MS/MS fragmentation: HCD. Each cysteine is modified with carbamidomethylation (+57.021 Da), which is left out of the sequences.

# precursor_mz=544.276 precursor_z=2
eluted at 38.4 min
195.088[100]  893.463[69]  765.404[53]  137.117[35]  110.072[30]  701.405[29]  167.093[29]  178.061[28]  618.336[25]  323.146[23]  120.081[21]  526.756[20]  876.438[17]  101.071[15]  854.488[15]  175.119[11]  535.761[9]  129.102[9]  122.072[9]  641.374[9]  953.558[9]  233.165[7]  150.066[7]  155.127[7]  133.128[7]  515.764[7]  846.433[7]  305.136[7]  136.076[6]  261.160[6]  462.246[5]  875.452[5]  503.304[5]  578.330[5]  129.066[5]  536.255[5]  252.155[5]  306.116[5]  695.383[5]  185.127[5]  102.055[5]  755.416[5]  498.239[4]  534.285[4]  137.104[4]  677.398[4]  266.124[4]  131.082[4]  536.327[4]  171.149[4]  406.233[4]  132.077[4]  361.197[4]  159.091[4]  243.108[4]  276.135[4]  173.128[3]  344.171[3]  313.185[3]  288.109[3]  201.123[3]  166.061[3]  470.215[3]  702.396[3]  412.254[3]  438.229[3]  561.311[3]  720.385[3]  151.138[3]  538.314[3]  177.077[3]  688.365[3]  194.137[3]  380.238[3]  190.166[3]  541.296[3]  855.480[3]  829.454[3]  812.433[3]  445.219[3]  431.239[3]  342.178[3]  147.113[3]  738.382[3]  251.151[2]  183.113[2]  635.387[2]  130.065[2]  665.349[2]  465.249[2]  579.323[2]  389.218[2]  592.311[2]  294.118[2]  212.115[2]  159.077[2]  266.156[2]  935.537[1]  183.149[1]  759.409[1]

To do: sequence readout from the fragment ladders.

Precursor (2+) at m/z 544.276: neutral mass 1086.537 Da.

y ladder (C-terminus first), start = water + proton (19.018):
y1 175.119: +156.101 = R
y2 361.197: +186.078 = W
y3 462.246: +101.049 = T
y4 561.311: +99.065 = V
y5 618.336: +57.025 = G
y6 765.404: +147.068 = F
y7 893.463: +128.059 = Q
How far from the last y ion to MH+? 194.08 = maybe G + H; order not shown

The b-ion series, read from the N-terminus, with a start of 1.007 (one proton):
b2 195.088: +194.081 = maybe G + H; order not shown
b3 323.146: +128.058 = Q
b4 470.215: +147.069 = F

These singly charged ions give only part of the sequence: <194.081>QFGVTWR.

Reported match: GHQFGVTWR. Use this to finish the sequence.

Gap 194.081 -> GH (194.080)
Total: 1086.536 Da calculated, 1086.537 Da from the precursor.

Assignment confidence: almost certain
Marked peaks: 175.119 y1, 361.197 y2, 462.246 y3, 561.311 y4, 618.336 y5, 765.404 y6, 893.463 y7, 515.764 y8^2, 195.088 b2, 323.146 b3, 470.215 b4, 344.171 y2-NH3, 445.219 y3-NH3, 875.452 y7-H2O, 876.438 y7-NH3, 438.229 y7-H2O^2, 177.077 b2-H2O, 305.136 b3-H2O, 306.116 b3-NH3, 167.093 a2, 535.761 precursor-NH3^2, 173.128 int. VT-CO, 183.113 int. VT-H2O, 201.123 int. VT, 266.124 int. HQ, 276.135 int. QF, 101.071 imm(Q), 110.072 imm(H), 120.081 imm(F), 159.091 imm(W)